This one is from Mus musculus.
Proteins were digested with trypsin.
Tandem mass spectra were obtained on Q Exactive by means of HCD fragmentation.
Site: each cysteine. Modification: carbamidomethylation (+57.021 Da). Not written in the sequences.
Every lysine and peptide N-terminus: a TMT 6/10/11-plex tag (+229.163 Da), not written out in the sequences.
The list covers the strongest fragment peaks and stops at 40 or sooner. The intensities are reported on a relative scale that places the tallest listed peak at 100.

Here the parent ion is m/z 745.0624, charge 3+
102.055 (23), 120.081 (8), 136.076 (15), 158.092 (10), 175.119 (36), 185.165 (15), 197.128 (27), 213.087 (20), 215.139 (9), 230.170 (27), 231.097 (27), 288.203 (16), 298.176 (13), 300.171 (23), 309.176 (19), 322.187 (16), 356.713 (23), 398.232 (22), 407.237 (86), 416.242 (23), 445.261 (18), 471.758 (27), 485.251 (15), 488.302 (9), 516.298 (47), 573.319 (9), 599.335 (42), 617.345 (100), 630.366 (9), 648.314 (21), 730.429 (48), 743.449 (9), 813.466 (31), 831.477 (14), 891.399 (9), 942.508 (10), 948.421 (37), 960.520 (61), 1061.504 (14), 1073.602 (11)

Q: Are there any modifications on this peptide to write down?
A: No reportable modification.

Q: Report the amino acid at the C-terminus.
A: It is arginine (R).

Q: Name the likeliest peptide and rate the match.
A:
#1 TNATITELVIGNEYYFR (firm)

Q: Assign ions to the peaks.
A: 102.055: imm E, 120.081: imm F, 136.076: imm Y, 158.092: y1-NH3, 175.119: y1, 197.128: TI-H2O internal, 213.087: TE-H2O internal, 215.139: TI internal, 230.170: whole tag, 231.097: TE internal, 322.187: y2, 445.261: b2, 485.251: y3, 488.302: a3, 516.298: b3, 599.335: b4-H2O, 617.345: b4, 648.314: y4, 730.429: b5, 813.466: b6-H2O, 831.477: b6, 891.399: y6, 942.508: b7-H2O, 948.421: y7, 960.520: b7, 1061.504: y8, 1073.602: b8